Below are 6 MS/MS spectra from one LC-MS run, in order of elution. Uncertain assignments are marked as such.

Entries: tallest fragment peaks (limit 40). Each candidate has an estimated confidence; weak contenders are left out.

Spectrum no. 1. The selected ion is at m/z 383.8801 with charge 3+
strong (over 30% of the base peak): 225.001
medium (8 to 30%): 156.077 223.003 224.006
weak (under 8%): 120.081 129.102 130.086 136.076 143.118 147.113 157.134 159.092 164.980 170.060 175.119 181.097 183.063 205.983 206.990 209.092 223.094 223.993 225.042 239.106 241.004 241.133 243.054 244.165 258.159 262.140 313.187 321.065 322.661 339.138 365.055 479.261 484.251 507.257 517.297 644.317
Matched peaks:
147.11 → y1
262.14 → y2
313.19 → y5²⁺
129.10 → y1-H2O
130.09 → y1-NH3
209.09 → b2-NH3
507.26 → b5-H2O
644.32 → b6-H2O
322.66 → b6-H2O²⁺
Rank 1: QPEAVHLLDK
Confidence in the match: 90%

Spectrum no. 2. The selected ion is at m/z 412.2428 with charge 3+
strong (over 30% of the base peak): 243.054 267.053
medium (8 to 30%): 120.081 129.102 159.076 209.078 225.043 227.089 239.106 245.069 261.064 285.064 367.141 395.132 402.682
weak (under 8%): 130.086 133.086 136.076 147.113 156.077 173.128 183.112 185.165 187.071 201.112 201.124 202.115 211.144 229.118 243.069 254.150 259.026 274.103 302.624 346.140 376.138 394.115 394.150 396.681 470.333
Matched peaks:
147.11 → y1
470.33 → y4
229.12 → b2
129.10 → y1-H2O
130.09 → y1-NH3
201.12 → a2
Rank 1: LDASIQHPLIK
Confidence in the match: 90%

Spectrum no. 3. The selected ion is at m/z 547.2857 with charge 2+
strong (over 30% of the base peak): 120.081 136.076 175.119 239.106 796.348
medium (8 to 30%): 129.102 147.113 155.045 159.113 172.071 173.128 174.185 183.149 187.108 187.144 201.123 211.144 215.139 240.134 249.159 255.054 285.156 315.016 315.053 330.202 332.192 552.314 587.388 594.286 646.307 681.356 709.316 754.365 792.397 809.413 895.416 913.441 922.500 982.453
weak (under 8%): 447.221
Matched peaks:
175.12 → y1
552.31 → y4
681.36 → y5
809.41 → y6
922.50 → y7
172.07 → b2
285.16 → b3
155.05 → b2-NH3
136.08 → Imm-Y
Rank 1: GNLQEYLTR
Confidence in the match: 99%

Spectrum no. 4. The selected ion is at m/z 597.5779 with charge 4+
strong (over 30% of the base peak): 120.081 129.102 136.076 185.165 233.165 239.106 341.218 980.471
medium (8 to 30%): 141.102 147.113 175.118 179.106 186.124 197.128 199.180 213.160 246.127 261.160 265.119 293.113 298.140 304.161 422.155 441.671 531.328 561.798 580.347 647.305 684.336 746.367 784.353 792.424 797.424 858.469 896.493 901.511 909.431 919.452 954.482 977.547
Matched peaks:
147.11 → y1
341.22 → y3
580.35 → y6
792.42 → y8
977.55 → y10
261.16 → b2
129.10 → y1-H2O
233.17 → a2
120.08 → Imm-F
136.08 → Imm-Y
Rank 1: FLIGNQHIYQPVGKPDPAAPPK
Confidence in the match: 90%

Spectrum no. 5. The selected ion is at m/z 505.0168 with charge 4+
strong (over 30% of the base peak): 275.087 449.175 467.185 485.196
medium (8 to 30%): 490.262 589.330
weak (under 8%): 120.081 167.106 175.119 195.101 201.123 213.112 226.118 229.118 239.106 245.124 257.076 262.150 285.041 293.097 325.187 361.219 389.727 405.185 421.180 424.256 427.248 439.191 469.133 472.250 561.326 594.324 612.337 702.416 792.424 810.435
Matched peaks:
175.12 → y1
472.25 → y4
561.33 → b5
120.08 → Imm-F
Rank 1: RPLGHFPDIHFVEEAPR
Confidence in the match: 60%
Alternatives: another sequence or form (40%)
Looks chimeric with: VPQVSTPTLVEVSR (3+, m/z 504.62): y2 262.15, b3 325.19, y3 361.22, b4 424.26, y4 490.26, y5 589.33, b6 612.34, y6 702.42, b8 810.44

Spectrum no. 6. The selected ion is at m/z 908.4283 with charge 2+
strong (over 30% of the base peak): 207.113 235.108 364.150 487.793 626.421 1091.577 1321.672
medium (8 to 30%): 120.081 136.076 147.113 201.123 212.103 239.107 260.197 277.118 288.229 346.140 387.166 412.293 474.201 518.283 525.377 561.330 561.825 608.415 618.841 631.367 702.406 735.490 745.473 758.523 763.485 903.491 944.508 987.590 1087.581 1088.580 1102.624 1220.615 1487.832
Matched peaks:
147.11 → y1
260.20 → y2
518.28 → y4
631.37 → y5
702.41 → y6
944.51 → y8
1091.58 → y9
1220.62 → y10
1321.67 → y11
235.11 → b2
364.15 → b3
346.14 → b3-H2O
207.11 → a2
277.12 → FE internal
120.08 → Imm-F
Rank 1: SFEMTEFNQALEEIK
Confidence in the match: 99%

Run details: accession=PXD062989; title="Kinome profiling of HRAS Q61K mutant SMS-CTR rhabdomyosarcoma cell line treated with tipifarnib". The sample was taken from Homo sapiens. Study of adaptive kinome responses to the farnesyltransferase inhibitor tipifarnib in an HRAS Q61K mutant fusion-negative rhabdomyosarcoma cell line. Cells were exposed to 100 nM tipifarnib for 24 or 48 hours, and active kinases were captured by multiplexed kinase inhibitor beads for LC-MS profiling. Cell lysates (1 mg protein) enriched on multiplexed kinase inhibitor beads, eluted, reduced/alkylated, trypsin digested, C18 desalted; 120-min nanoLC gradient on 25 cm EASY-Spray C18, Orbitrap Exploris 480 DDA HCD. Experimental condition: strain: SMS-CTR; material: rhabdomyosarcoma cell line; genotype: HRAS Q61K mutant; extract: multiplexed kinase inhibitor bead enrichment. The protein sample was treated with trypsin for digestion. Fragmentation: HCD.